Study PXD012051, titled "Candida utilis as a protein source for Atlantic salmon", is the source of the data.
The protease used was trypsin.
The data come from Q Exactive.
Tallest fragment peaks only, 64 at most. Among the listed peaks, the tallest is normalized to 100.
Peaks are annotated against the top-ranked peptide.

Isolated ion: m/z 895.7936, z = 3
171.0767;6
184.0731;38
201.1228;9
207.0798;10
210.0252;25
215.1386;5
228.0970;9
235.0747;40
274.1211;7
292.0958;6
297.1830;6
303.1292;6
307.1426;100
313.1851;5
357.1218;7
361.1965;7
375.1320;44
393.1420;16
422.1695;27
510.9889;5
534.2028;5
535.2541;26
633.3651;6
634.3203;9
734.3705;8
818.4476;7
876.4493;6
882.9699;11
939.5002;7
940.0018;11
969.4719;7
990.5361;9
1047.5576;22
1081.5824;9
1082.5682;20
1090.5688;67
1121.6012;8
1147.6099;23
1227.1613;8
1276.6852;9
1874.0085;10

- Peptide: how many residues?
  It has 23 residues.

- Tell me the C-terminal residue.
  The residue is lysine (K).

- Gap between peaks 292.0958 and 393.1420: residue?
  A residue mass of 101.0477, that of threonine (T), matches the observed gap of 101.0462.

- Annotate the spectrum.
  171.08 -> b2-64, 201.12 -> int IS, 207.08 -> a2, 215.14 -> int TI, 228.10 -> b3-64, 235.07 -> b2, 292.10 -> b3, 303.13 -> int SNT, 307.14 -> y2, 375.13 -> b4-18, 393.14 -> b4, 422.17 -> y3, 535.25 -> y4, 634.32 -> y5, 818.45 -> y13(2+), 876.45 -> y7, 882.97 -> y14(2+), 939.50 -> y15(2+), 940.00 -> y15(2+)+i, 1090.57 -> y18(2+)

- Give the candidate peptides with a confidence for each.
  1. M[Oxidation]SGTISNTLEFLVRPFEIVLDC[Carbamidomethyl]K (0.99)

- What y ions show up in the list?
  y2, y3, y4, y5, y7, y13, y14, y15 and y18.